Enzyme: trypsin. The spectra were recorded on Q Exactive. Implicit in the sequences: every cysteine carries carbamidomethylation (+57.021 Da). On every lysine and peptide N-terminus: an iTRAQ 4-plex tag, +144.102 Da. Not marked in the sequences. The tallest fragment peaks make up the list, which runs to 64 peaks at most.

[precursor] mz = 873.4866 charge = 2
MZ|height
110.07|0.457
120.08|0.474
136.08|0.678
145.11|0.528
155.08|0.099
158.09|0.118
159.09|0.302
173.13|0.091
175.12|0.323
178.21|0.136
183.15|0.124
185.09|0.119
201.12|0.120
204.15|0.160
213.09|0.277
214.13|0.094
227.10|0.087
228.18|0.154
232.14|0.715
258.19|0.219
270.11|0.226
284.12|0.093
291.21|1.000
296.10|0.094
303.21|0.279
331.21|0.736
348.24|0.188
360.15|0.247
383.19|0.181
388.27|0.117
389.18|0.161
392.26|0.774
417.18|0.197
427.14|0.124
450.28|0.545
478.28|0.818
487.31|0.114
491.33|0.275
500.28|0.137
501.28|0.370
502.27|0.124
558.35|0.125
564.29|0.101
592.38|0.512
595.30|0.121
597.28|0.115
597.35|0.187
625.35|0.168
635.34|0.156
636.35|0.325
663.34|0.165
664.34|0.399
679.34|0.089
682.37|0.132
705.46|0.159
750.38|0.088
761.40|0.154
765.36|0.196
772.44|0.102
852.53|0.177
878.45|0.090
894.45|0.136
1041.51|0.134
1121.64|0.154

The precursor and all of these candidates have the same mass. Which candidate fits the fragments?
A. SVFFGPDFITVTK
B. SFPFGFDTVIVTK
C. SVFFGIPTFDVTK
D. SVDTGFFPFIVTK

Option A: SVFFGPDFITVTK. Matched fragment ions of the b and y series: 14 for A, 4 for B, 9 for C and 5 for D.

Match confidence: firm
Peak identities: [(291.21, "y1"), (392.26, "y2"), (491.33, "y3"), (592.38, "y4"), (705.46, "y5"), (852.53, "y6"), (1121.64, "y9"), (232.14, "b1"), (331.21, "b2"), (478.28, "b3"), (625.35, "b4"), (682.37, "b5"), (894.45, "b7"), (1041.51, "b8"), (204.15, "a1"), (303.21, "a2"), (450.28, "a3"), (597.35, "a4"), (155.08, "int(GP)"), (173.13, "int(TV-CO)"), (185.09, "int(PD-CO)"), (201.12, "int(TV)"), (213.09, "int(PD)"), (270.11, "int(GPD)"), (360.15, "int(PDF)"), (417.18, "int(FGPD)"), (120.08, "imm. F"), (145.11, "intact tag")]